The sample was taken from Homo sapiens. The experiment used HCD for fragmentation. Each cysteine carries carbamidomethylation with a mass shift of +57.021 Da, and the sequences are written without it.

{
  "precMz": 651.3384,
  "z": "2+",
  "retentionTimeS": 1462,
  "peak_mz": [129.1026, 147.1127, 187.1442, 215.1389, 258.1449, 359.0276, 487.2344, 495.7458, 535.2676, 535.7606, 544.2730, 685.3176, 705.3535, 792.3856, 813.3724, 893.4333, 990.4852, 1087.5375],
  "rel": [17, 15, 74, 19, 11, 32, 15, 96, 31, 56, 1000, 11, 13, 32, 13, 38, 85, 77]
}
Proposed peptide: TIPPTSTSNQQK 0.99
Modifications: none; Calculated mass: 1300.6623 Da; Precursor mass error: -0.0 ppm; Share of listed intensity explained: 97%; Protein: WW domain-binding protein 4 (WBP4, O75554); Organism: Homo sapiens
Marked peaks: 544.2730 [y10 2+], 495.7458 [y9 2+], 990.4852 [y9], 1087.5375 [y10], 187.1442 [a2], 535.7606 [y10-NH3 2+], 893.4333 [y8], 792.3856 [y7], 535.2676 [y10-H2O 2+], 215.1389 [b2], 129.1026 [y1-H2O], 487.2344 [y9-NH3 2+], 147.1127 [y1], 705.3535 [y6], 258.1449 [y2-NH3]